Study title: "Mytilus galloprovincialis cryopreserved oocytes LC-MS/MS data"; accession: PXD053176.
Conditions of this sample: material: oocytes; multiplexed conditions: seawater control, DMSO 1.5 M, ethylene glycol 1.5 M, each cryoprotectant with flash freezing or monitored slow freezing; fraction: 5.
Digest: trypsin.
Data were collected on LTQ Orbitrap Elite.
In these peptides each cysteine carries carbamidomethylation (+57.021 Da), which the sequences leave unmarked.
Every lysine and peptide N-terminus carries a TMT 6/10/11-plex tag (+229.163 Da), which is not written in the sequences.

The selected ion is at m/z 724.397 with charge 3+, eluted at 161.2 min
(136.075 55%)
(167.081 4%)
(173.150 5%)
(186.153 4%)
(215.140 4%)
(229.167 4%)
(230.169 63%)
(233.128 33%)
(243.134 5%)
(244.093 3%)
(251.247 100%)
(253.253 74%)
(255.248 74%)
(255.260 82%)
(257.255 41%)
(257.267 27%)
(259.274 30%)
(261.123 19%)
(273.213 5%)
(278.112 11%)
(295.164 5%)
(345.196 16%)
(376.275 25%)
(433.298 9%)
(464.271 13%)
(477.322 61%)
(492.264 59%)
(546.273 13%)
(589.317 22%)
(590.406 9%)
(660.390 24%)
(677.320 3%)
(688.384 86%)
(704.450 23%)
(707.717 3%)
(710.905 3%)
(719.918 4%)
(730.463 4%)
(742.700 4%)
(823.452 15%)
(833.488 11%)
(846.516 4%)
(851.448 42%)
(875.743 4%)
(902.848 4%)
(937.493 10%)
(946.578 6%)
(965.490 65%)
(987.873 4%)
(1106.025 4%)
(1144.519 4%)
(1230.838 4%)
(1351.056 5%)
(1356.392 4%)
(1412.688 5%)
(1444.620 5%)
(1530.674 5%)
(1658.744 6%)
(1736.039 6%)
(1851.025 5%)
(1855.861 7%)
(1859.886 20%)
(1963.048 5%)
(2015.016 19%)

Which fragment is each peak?
y1 +K 376.28
y2 +T 477.32
y3 +I 590.41
y4 +N 704.45
y5 +E 833.49
y6 +L 946.58
b1 +D 345.20
b2 +F 492.26
b3 +P 589.32
b4 +V 688.38
b5 +Y 851.45
b6 +N 965.49
a2 464.27
a4 660.39
a5 823.45
a6 937.49
immonium Y 136.08
whole tag 230.17

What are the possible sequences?
DFPVYNPYLENITK, 0.99

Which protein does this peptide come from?
Vang-like protein (MGAL_10B017158, A0A8B6HGK5), residues 301 to 314.

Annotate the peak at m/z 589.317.
The peak at m/z 589.317 is the ion b3, which here means the first 3 residues (DFP), charge 1+.